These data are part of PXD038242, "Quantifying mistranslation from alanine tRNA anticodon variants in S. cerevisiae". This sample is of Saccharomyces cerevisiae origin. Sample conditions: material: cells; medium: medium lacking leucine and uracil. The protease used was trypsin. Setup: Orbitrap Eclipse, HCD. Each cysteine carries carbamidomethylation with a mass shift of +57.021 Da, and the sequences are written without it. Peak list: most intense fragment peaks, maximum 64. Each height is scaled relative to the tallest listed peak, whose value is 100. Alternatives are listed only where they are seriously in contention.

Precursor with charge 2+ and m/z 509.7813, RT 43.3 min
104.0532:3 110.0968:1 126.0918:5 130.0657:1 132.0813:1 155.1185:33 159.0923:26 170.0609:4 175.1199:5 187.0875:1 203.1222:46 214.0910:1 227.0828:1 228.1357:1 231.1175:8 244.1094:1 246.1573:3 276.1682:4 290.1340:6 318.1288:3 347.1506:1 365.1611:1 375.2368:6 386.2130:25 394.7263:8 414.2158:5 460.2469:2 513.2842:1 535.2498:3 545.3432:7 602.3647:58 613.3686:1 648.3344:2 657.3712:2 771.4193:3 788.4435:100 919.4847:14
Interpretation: VMWGK[Acetyl]VTR
Certainty: high
Mods: acetylation on K5
Theoretical neutral mass: 1017.5430 Da
Matched intensity: 85%
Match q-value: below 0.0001
Precursor neutral mass: 1017.548 Da
Residues whose order the peaks leave open: none
Identified fragments:
M immonium: 104.05
K(ac)-NH3 immonium: 126.09
W immonium: 159.09
y1: 175.12
a2: 203.12
GK[Acetyl] internal: 228.14
b2: 231.12
WG internal: 244.11
y2: 276.17
MW-CO internal: 290.13
MW internal: 318.13
y3: 375.24
y6-NH3²⁺: 386.21
y6²⁺: 394.73
b7-NH3²⁺: 414.22
y7²⁺: 460.25
WGK[Acetyl]V internal: 513.28
y4: 545.34
y5: 602.36
y6-NH3: 771.42
y6: 788.44
y7: 919.48